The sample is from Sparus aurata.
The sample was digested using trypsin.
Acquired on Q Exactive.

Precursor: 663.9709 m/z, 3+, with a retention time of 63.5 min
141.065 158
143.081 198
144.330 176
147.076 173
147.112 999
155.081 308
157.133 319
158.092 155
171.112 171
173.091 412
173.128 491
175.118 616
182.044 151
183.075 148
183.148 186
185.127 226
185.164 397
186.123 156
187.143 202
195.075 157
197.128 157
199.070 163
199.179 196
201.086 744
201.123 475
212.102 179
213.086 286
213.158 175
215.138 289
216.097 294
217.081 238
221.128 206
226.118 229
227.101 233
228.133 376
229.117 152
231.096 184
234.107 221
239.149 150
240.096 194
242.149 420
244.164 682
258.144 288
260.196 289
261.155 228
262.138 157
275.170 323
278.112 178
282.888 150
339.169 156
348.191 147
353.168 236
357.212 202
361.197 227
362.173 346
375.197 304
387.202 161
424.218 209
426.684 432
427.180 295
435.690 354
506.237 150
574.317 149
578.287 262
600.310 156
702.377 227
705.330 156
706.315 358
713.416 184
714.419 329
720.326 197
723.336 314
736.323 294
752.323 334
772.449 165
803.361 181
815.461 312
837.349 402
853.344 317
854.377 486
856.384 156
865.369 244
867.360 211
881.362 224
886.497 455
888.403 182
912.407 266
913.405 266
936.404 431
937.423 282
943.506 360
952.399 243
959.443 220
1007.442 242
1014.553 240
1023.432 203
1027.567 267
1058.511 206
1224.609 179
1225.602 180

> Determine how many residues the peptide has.
Its length is 17 residues.

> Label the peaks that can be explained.
- 147.112: y(1) +K
- 261.155: y(2) +N
- 375.197: y(3) +N
- 506.237: y(4) +M
- 736.323: y(6) +TE
- 865.369: y(7) +E
- 936.404: y(8) +A
- 1007.442: y(9) +A
- 723.336: b(6)
- 362.173: b(6)(2+)
- 435.690: b(7)(2+) +M[Oxidation]
- 240.096: b(2)-18
- 705.330: b(6)-18
- 706.315: b(6)-17
- 353.168: b(6)-18(2+)
- 853.344: b(7)-17
- 426.684: b(7)-18(2+)
- 427.180: b(7)-17(2+)

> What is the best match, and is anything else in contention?
  QELHSQM[Oxidation]LAAETEMNNK: strong

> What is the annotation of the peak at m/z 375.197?
Ion y(3) is the peak at m/z 375.197: the last 3 residues (NNK), charge 1+.

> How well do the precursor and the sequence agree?
m/z (calc) = 663.9717; error = -1.2 ppm.

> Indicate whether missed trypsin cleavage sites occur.
There are none.

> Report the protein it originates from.
Kinectin 1 (KTN1, A0A671USX8), residues 563 to 579.